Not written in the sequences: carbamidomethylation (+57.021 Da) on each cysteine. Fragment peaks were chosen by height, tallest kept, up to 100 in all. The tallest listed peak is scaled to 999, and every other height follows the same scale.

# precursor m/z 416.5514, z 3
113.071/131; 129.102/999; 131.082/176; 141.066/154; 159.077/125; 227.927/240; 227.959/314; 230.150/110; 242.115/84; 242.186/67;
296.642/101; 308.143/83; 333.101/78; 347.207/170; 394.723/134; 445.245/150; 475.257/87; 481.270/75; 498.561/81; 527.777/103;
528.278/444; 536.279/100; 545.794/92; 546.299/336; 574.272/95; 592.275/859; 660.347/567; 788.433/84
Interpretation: GTEATKNAQATR [very high]
Formula: C49H86N18O20 | Share of listed intensity explained: 34% | Measured neutral mass: 1246.632 Da | Order taken from the database: G1-T2, E3-A4, A10-R12
Explained peaks:
347.21 y3
475.26 y4
546.30 y5
660.35 y6
788.43 y7
394.72 y7++
445.25 y8++
159.08 b2
536.28 y10-H2O++
141.07 b2-H2O
131.08 a2

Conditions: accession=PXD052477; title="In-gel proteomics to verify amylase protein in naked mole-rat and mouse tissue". Species in the dataset: Mus musculus and Heterocephalus glaber. Experimental condition: extract: in-gel tryptic digest. Digestion was done with trypsin. Acquired on Orbitrap Exploris 480 with HCD.